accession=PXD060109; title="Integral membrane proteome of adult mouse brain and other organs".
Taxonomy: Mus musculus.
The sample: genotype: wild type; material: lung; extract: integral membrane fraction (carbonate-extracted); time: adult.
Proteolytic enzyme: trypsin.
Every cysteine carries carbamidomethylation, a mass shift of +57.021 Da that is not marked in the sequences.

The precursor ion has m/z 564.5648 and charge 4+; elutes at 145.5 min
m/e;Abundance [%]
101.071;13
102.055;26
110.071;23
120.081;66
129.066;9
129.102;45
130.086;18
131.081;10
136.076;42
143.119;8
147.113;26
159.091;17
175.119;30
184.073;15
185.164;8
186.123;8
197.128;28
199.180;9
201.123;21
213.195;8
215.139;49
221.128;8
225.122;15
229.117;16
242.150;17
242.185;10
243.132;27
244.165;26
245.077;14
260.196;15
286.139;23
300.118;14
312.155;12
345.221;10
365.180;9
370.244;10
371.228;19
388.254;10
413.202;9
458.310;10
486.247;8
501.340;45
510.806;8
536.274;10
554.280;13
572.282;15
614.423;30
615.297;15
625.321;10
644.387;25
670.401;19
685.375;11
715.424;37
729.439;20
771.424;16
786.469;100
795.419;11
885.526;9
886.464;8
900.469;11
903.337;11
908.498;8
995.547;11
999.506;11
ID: EILDTALKEIDEVGDLLQLK
Match probability: 0.99
Next best: none found
PTMs: none
Elemental formula: C100H171N23O35
Precursor error: -0.3 ppm
Intensity explained: 46%
Bonds covered: 10 of 19
Precursor neutral mass: 2254.230 Da
Ion assignments: imm(Q) at 101.071, a1 at 102.055, y1-H2O at 129.102, y1-NH3 at 130.086, y1 at 147.113, a2 at 215.139, b2-H2O at 225.122, y2-H2O at 242.185, b2 at 243.132, y2 at 260.196, int. EVG at 286.139, y3-H2O at 370.244, y3-NH3 at 371.228, y3 at 388.254, y4 at 501.340, b5-H2O at 554.280, b5 at 572.282, y5 at 614.423, b6-H2O at 625.321, y6 at 729.439, y7 at 786.469, y8 at 885.526, b9-H2O at 995.547